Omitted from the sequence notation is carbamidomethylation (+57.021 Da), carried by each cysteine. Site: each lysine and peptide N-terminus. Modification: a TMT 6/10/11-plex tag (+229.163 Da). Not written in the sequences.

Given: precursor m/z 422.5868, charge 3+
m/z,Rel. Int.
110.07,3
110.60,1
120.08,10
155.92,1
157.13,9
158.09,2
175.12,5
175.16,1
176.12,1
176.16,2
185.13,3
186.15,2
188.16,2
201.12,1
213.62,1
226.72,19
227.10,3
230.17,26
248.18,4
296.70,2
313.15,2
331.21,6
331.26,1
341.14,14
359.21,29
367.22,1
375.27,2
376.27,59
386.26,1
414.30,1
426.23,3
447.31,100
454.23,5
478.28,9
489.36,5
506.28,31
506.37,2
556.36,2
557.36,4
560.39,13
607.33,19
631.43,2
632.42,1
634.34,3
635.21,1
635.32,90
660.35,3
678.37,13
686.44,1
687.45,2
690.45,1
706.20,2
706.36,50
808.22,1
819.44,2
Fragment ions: 376.27 y1 +K, 447.31 y2 +A, 560.39 y3 +L, 631.43 y4 +A, 359.21 b1 +E, 506.28 b2 +F, 635.32 b3 +E, 706.36 b4 +A, 819.44 b5 +L, 331.21 a1, 478.28 a2, 607.33 a3, 678.37 a4, 157.13 internal-AL-CO, 185.13 internal-AL, 120.08 Imm-F, 230.17 cleaved tag, 632.42 y4 13C
Peptide call: EFEALAK
Confidence: almost certain
Modified residues: only the fixed ones; Molecular formula: C53[13C]8H98N10[15N]2O16; Calculated monoisotopic mass: 1264.7433 Da; Precursor mass error: -3.7 ppm; Cleavages seen: 6 of 6; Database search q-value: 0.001; Observed mass: 1264.739 Da; Order taken from the database: none

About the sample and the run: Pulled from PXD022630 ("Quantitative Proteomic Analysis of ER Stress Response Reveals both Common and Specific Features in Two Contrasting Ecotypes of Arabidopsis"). In terms of species, the sample is from Arabidopsis thaliana. Conditions of this sample: material: whole seedlings. The protease used was trypsin. Tandem mass spectra were obtained on Q Exactive by means of HCD fragmentation.